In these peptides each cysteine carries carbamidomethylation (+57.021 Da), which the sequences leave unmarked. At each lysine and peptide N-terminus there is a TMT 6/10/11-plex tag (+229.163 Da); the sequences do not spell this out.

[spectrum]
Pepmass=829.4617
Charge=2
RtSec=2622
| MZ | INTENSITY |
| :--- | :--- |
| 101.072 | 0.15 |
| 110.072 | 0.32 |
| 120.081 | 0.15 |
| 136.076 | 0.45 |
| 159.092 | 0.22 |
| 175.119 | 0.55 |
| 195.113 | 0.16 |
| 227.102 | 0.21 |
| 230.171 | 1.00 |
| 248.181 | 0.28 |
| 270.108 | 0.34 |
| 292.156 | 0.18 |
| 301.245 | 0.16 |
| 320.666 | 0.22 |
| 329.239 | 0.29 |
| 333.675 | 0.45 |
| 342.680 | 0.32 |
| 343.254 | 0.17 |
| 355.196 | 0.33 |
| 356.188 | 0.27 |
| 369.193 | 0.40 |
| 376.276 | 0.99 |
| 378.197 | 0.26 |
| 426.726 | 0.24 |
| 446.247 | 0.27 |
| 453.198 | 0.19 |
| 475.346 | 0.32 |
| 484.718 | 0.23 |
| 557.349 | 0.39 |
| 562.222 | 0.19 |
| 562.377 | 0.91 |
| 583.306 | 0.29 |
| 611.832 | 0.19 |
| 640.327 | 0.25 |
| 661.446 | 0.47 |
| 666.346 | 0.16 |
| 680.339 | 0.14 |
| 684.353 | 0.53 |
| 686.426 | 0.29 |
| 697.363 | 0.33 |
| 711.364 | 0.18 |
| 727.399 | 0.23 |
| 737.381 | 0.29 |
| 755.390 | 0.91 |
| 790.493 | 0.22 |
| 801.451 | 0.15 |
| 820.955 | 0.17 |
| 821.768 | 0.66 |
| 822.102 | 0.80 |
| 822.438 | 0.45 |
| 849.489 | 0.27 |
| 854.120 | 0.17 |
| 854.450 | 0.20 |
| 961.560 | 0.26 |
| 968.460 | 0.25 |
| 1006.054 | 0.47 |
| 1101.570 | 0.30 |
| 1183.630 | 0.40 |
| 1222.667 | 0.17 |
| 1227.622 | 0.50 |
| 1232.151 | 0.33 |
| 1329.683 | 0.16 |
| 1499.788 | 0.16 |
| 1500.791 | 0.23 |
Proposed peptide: VLDYIQPPAQER
How sure: 90%
Elemental formula: C72[13C]4H121N18[15N]O22
Theoretical neutral mass: 1656.9038 Da
Mass error: +3.0 ppm
Share of listed intensity explained: 20%
Cleavages seen: 4 of 11
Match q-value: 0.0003
From protein: RNA binding motif protein 6 (Rbm6, A0A8I6A326)
Location: 293-304
Neutral mass: 1656.909 Da
Stretches of unproven order: L2-D3, Y4-Q6, P7-E11
Fragment assignments: 175.119 (y1); 697.363 (y6); 1101.570 (y9); 1329.683 (y11); 329.239 (b1); 557.349 (b3); 961.560 (b6); 680.339 (y6-NH3); 301.245 (a1); 820.955 (prec-NH3²⁺); 101.072 (immonium Q); 136.076 (immonium Y); 230.171 (cleaved tag)
Likely also present: SEHTAPPPEEPTDKIPEAEDLLGVER (4+, m/z 829.44): 446.247 (b2); 583.306 (b3); 684.353 (b4); 755.390 (b5); 801.451 (y7); 1227.622 (y11)

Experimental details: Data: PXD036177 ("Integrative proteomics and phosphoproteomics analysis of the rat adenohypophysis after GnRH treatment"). The sample material stems from Rattus norvegicus. Sample details: material: adenohypophysis; multiplexed conditions: negative control and GnRH (gonadorelin) treated. The peptides result from digestion with trypsin. Peptides were fragmented with HCD and the spectra were recorded on Q Exactive HF.